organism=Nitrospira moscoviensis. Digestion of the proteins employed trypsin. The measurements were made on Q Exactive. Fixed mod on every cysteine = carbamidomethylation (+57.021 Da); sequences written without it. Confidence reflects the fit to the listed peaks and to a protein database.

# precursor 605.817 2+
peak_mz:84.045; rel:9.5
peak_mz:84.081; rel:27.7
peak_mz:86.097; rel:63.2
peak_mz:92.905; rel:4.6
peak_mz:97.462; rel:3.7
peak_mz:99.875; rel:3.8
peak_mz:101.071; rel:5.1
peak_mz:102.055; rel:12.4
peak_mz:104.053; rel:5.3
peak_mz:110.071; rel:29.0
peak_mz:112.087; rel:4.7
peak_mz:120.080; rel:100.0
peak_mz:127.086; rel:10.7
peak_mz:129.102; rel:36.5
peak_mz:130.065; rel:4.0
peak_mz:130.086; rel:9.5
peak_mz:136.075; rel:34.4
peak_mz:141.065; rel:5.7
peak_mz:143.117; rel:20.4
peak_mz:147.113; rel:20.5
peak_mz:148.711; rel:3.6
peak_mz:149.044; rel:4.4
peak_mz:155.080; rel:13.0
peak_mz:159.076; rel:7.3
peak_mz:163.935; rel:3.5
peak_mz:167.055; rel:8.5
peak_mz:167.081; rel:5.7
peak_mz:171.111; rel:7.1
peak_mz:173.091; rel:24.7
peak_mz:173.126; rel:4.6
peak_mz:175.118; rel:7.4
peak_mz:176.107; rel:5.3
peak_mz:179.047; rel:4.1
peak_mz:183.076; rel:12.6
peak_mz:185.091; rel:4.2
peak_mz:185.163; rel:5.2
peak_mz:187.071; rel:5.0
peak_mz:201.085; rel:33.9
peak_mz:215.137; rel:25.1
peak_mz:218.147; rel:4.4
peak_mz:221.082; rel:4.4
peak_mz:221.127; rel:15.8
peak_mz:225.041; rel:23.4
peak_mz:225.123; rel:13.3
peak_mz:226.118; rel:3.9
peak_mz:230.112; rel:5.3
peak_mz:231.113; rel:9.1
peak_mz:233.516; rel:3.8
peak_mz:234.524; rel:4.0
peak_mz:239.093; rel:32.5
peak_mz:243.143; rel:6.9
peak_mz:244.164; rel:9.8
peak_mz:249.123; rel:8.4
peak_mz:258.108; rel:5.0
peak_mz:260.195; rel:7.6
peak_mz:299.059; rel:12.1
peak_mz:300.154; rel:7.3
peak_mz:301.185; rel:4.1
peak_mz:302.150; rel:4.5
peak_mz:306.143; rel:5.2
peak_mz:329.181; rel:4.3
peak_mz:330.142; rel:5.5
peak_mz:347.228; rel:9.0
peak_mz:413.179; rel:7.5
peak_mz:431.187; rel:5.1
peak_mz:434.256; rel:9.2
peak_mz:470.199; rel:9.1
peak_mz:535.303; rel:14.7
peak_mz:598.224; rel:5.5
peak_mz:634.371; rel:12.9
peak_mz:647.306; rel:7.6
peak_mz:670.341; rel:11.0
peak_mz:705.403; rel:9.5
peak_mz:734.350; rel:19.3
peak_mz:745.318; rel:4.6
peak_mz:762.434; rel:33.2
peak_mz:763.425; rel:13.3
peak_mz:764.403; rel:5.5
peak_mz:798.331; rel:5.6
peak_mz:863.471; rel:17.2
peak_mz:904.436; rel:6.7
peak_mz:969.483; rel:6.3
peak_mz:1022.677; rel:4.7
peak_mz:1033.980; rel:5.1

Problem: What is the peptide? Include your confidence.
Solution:
* EAFTGAVTSSLK, high

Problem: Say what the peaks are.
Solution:
imm. F: 120.080
imm. L/I: 86.097
y1-H2O: 129.102
b2: 201.085
y8: 762.434
imm. K-NH3: 84.081
a2: 173.091
y1: 147.113
y9: 863.471
y5: 535.303
y6: 634.371
b2-H2O: 183.076
a1: 102.055
y1-NH3: 130.086
imm. E-H2O: 84.045
y7: 705.403
y4: 434.256
y3: 347.228
y2: 260.195
b3-H2O: 330.142
internal TGA: 230.112
internal FTG: 306.143
b4-H2O: 431.187
internal TGAV: 329.181

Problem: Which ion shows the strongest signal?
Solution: m/z 120.080 is assigned as imm. F, that is, the immonium ion of phenylalanine.